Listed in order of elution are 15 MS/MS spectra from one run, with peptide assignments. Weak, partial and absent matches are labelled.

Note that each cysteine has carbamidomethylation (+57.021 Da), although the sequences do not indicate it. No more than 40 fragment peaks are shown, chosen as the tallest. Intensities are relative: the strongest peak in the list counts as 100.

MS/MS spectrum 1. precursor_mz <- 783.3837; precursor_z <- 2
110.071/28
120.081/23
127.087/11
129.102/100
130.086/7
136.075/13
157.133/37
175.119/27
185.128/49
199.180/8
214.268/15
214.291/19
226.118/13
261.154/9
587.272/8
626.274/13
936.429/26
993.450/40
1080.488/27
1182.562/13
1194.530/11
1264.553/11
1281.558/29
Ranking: {"ALVSNSGPNVQYCR at M+1": "99%"}
Modified residues: only the fixed ones; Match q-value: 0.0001
What each peak is: imm Y 136.08; a2 157.13; y1 175.12; b2 185.13; y4 626.27; y7 936.43; y8 993.45; y9 1080.49; y10 1194.53; y11-NH3 1264.55; y11 1281.56

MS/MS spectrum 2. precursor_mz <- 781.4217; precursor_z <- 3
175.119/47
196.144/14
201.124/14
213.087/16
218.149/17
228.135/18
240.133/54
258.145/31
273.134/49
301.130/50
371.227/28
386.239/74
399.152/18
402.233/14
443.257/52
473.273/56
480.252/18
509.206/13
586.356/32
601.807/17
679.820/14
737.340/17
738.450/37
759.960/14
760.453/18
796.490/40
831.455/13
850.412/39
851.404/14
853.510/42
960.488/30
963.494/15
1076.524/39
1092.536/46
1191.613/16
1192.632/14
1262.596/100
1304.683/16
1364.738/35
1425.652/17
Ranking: {"QLKVNAGHEPDADLGPLISPAAK at M+1": "80%"}
What each peak is: y2-NH3 201.12; y2 218.15; y5-H2O++ 228.14; internal PAA 240.13; y4 386.24; internal PDAD 399.15; y5 473.27; b9-H2O++ 480.25; y6 586.36; b13-NH3++ 679.82; y8 796.49; b8-NH3 831.46; y9 853.51; b9-NH3 960.49; y14 1364.74

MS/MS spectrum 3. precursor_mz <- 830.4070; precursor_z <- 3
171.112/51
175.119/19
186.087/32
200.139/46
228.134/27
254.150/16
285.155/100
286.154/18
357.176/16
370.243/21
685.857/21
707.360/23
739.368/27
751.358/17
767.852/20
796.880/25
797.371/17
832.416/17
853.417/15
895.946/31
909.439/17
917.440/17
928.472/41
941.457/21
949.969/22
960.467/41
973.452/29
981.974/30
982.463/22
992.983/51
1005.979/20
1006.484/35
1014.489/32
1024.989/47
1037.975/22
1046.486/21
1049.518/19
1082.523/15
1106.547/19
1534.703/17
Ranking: {"VANLEEQLDLETK[+43.0058]ERNNM[+15.9949]QR": "35%"}
What each peak is: b2 171.11; y1 175.12; b3 285.16; y2-NH3 286.15; internal NLE 357.18; y11-CH4SO++ 707.36; y11++ 739.37; y12++ 796.88; y13++ 853.42; y14++ 917.44; y15-CH4SO++ 949.97; y15-NH3++ 973.45; y15++ 981.97; y16-CH4SO++ 1014.49; y16-NH3++ 1037.98; y16++ 1046.49

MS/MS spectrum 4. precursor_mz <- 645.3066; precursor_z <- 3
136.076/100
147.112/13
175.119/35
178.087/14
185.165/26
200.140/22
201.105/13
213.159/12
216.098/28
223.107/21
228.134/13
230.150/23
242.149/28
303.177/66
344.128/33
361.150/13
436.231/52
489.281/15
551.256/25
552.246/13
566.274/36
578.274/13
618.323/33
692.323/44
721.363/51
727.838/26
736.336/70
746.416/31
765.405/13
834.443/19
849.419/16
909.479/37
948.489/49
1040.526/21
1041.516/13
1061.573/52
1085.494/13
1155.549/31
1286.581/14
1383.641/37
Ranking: {"YSQVAPMDMYKEVNTR at M+2": "99%"}
Modified residues: none; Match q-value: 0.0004
What each peak is: imm Y 136.08; y1 175.12; a2 223.11; internal PMD 344.13; b3-H2O 361.15; y4 489.28; internal MYKE 552.25; y9++ 578.27; y5 618.32; y11++ 692.32; y12++ 727.84; y6 746.42; y7 909.48; y8 1040.53; y9 1155.55; y10 1286.58; y11 1383.64

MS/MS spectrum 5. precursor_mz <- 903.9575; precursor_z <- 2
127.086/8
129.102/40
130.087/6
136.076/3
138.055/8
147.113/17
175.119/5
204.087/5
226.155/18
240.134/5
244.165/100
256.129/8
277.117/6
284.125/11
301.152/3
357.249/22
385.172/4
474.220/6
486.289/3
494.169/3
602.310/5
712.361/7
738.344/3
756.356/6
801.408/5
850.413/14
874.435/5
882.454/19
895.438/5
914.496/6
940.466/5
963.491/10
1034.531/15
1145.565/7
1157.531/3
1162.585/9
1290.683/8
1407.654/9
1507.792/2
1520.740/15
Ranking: {"K[+43.0058]ETDKQALGCFELPK": "40%", "KETDK[+43.0058]QALGCFELPK": "35%", "[+43.0058]-KETDKQALGCFELPK": "15%"}
Localization is not certain.
Organism: Dreissena polymorpha
What each peak is for the leading candidate: y1-H2O 129.10; y1-NH3 130.09; y1 147.11; y2-H2O 226.16; y2 244.17; internal FE 277.12; b2-NH3 284.13; b2 301.15; y3 357.25; b3-NH3 385.17; internal ETDK 474.22; y4 486.29; internal GCFE 494.17; b6-NH3 756.36; y7 850.41; prec-NH3++ 895.44; b8-NH3 940.47; y8 963.49; y9 1034.53; y10-NH3 1145.57; b10-NH3 1157.53; y10 1162.59; y11 1290.68

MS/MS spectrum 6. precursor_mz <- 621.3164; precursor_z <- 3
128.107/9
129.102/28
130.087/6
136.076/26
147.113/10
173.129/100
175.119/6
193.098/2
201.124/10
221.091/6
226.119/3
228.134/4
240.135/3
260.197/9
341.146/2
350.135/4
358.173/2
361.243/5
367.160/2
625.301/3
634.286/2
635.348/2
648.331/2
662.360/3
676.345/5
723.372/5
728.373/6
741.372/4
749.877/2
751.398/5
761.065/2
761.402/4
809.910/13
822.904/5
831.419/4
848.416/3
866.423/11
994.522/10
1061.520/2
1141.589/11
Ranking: {"[+43.0058]-SIYGEKFKDENFTLK": "80%", "SIYGEK[+43.0058]FKDENFTLK": "5%"}
Localization is not certain.
What each peak is for the leading candidate: y1-H2O 129.10; y1-NH3 130.09; imm Y 136.08; y1 147.11; b2-H2O 226.12; y2 260.20; internal YGE 350.14; y3 361.24; y10++ 635.35; y12++ 728.37; y6 751.40; y13++ 809.91; y7-H2O 848.42; y7 866.42; y8 994.52; y9 1141.59

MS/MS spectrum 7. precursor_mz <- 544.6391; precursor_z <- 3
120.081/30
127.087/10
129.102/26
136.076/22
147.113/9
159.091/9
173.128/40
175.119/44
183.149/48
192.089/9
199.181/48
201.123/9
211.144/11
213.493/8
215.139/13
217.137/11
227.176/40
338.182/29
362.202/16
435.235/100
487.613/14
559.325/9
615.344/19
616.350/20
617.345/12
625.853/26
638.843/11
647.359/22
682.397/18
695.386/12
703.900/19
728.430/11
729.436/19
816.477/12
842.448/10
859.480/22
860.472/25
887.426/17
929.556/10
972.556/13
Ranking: {"GAPLAK[+43.0058]VVFRDPYR": "20%", "[+43.0058]-GAPLAKVVFRDPYR": "15%"}
Localization is not certain.
What each peak is for the leading candidate: imm F 120.08; imm Y 136.08; y1 175.12; y2 338.18; y3 435.24; y10-NH3++ 638.84; y10++ 647.36; y11-NH3++ 695.39; y11++ 703.90

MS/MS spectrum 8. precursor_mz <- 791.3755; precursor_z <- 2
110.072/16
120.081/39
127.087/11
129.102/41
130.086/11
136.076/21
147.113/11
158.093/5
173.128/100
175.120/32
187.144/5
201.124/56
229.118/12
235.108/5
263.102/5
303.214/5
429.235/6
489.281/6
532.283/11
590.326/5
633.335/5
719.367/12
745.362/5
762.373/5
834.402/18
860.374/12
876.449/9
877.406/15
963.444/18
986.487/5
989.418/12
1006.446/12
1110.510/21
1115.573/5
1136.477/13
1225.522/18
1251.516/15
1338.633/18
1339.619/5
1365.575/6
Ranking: unassigned

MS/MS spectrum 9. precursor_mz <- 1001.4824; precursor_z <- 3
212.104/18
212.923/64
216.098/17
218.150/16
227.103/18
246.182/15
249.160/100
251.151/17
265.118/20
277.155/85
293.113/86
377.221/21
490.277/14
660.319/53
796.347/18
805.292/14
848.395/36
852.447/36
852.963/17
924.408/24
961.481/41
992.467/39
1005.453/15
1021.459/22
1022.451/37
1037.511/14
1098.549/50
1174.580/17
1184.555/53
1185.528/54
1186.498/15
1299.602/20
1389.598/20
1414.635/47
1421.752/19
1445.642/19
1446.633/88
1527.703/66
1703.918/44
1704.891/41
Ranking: {"IYAEDPNNSFM[+15.9949]PGAGPLLHLSTPETDAK at M+1": "85%"}
Modified residues: oxidation on M11; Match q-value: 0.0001; Organism: Dreissena polymorpha
What each peak is: y2 218.15; a2 249.16; b2 277.16; y6 660.32; y8 848.40; y17++ 852.45; y9 961.48; y10 1098.55; y13 1421.75; y17 1703.92

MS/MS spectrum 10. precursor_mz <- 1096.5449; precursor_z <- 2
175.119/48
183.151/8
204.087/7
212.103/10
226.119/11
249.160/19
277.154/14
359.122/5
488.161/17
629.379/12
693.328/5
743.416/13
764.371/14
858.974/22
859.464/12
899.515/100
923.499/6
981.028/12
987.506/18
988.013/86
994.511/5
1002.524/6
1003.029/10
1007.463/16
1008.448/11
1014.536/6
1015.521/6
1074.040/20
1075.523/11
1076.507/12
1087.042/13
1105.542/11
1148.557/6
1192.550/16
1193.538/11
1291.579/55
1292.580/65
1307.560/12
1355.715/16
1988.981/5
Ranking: {"TDEEFGREVLDGVNPIMIR at M+2": "90%"}
Modified residues: none; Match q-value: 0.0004; Organism: Dreissena polymorpha
What each peak is: y1 175.12; y5 629.38; y6 743.42; y8 899.52; y17++ 987.51; y17++ isotope 988.01; y9 1014.54; prec-NH3++ 1087.04; b11 1291.58; b11 isotope 1292.58; y12 1355.72

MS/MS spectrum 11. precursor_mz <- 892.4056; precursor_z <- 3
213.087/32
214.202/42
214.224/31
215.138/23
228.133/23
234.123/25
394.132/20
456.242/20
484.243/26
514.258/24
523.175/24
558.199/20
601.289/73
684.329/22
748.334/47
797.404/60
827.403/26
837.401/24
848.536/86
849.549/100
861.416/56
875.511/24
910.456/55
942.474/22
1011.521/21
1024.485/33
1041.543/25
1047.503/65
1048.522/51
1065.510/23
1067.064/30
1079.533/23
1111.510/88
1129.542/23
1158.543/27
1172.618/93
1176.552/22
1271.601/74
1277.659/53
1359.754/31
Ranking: {"IPDTGLTETLDDYESYLM[+15.9949]SHTEK at M+1": "90%"}
Modified residues: oxidation on M18; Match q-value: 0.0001
What each peak is: b5 484.24; y4 514.26; y5 601.29; y6-CH4SO 684.33; y6 748.33; b8 827.40; y7 861.42; b9-H2O 910.46; y8 1024.49; b10 1041.54; y9 1111.51; y10-CH4SO 1176.55; b12 1271.60

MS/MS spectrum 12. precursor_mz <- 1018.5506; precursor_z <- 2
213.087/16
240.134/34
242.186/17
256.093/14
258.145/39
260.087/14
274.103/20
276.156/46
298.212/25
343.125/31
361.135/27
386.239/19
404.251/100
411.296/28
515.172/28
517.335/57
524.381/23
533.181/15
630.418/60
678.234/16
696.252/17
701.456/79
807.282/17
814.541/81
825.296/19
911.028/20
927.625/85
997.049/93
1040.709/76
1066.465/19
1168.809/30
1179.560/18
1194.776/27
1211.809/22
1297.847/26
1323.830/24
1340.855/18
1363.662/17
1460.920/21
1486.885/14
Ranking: {"GDTSGDYEK[+43.0058]LLLALIKEK": "90%"}
Modified residues: carbamylation on K9; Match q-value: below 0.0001; Organism: Dreissena polymorpha
What each peak is: internal IK 242.19; b3-H2O 256.09; y2-H2O 258.15; internal SGD 260.09; b3 274.10; y2 276.16; internal LLA 298.21; b4-H2O 343.13; b4 361.14; y3-H2O 386.24; y3 404.25; internal LLLA 411.30; b6-H2O 515.17; y4 517.34; b6 533.18; y5 630.42; b7-H2O 678.23; b7 696.25; y6 701.46; b8-H2O 807.28; y7 814.54; b8 825.30; y8 927.63; y9 1040.71; y10-NH3 1194.78; y10 1211.81; y11-NH3 1323.83; y11 1340.86; y12-NH3 1486.89

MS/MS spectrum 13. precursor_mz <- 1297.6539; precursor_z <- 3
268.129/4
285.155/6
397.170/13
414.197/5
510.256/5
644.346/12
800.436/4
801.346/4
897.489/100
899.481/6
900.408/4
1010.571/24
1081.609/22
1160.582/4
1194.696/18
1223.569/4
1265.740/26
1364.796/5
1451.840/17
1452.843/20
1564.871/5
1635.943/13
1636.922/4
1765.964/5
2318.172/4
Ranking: {"QGVELSM[+15.9949]GVAAINDAVDADDHEALSVALALPGVGAQNVR at M+2": "85%"}
Modified residues: oxidation on M7; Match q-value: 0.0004; Organism: Dreissena polymorpha
What each peak is: b3-NH3 268.13; b3 285.16; b4-NH3 397.17; b4 414.20; b5-NH3 510.26; y6 644.35; y8 800.44; b8-NH3 801.35; y9 897.49; b9-NH3 900.41; y10 1010.57; y11 1081.61; y12 1194.70; y13 1265.74; y14 1364.80; y15 1451.84; y15 isotope 1452.84; y17 1635.94; y23 2318.17

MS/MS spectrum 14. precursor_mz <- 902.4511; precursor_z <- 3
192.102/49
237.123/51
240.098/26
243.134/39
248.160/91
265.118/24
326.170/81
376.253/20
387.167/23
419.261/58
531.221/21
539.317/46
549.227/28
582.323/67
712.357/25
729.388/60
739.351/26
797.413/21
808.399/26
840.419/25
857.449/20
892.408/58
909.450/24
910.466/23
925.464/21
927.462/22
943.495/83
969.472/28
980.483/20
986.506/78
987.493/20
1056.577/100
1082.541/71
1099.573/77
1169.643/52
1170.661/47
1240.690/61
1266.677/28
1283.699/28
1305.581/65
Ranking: {"YTGGTSPLDWTGSVAILEQFYK[+43.0058]TK": "40%"}
What each peak is: a2 237.12; internal LE 243.13; y2 248.16; b2 265.12; internal PLD 326.17; y3 419.26; b6-H2O 549.23; y4 582.32; y5-NH3 712.36; y5 729.39; y6-NH3 840.42; y6 857.45; b9 892.41; y7-NH3 969.47; y7 986.51; y8-NH3 1082.54; y8 1099.57; y10-NH3 1266.68; y10 1283.70; b13-H2O 1305.58

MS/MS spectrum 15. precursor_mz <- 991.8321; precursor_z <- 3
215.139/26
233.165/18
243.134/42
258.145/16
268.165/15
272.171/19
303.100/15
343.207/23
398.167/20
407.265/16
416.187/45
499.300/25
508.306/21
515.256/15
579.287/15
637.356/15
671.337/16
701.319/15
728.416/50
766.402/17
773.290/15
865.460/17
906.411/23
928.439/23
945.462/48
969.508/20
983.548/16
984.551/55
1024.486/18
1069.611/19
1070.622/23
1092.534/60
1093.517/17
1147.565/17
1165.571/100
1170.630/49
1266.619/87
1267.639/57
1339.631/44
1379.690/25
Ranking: {"FAQENELLFLETSALTGENVEETFLK at M+1": "90%"}
Modified residues: none; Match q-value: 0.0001; Organism: Dreissena polymorpha
What each peak is: y3 407.27; y4 508.31; y5 637.36; y6 766.40; y7 865.46; b8-NH3 928.44; b8 945.46; b9 1092.53; y10-H2O 1147.57; y10 1165.57; y11 1266.62; y12 1379.69

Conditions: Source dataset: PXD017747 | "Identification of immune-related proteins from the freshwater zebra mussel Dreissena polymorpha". The sample was sourced from Dreissena polymorpha. Protein cleavage by trypsin. What were the spectra measured on? Q Exactive HF.